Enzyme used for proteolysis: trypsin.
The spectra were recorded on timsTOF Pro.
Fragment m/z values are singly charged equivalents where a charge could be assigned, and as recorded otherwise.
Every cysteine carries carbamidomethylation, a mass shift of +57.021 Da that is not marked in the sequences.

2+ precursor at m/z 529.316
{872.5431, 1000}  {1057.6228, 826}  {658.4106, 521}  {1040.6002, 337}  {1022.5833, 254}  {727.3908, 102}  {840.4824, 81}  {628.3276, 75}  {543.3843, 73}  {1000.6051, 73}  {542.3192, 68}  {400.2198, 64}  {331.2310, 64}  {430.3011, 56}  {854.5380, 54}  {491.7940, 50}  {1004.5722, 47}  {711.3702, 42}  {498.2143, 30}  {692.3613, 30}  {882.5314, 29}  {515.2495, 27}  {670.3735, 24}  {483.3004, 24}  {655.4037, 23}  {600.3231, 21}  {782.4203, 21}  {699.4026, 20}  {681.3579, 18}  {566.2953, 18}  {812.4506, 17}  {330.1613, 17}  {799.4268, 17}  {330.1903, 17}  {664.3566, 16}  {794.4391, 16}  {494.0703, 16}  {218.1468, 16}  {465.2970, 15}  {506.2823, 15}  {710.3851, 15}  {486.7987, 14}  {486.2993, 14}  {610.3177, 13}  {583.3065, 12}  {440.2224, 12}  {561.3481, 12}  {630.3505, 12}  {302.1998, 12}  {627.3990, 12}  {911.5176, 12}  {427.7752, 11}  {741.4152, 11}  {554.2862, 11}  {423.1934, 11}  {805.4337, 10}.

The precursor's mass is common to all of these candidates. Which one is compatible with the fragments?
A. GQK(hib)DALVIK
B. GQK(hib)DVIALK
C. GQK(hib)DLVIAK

C, sequence GQK(hib)DLVIAK. The number of matched b and y ions is 7 for A, 9 for B and 13 for C.

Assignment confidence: strong
Peak annotations: y(2) at 218.15; y(3) at 331.23; y(4) at 430.30; y(5) at 543.38; y(6) at 658.41; y(7) at 872.54; y(8) at 1000.61; b(3) at 400.22; b(4) at 515.25; b(5) at 628.33; b(6) at 727.39; b(7) at 840.48; b(8) at 911.52; y(7)-H2O at 854.54; y(7)-H2O^2+ at 427.78; y(8)-H2O^2+ at 491.79; b(4)-NH3 at 498.21; b(5)-H2O at 610.32; a(6) at 699.40; prec at 1057.62; int K(hib)DLV at 542.32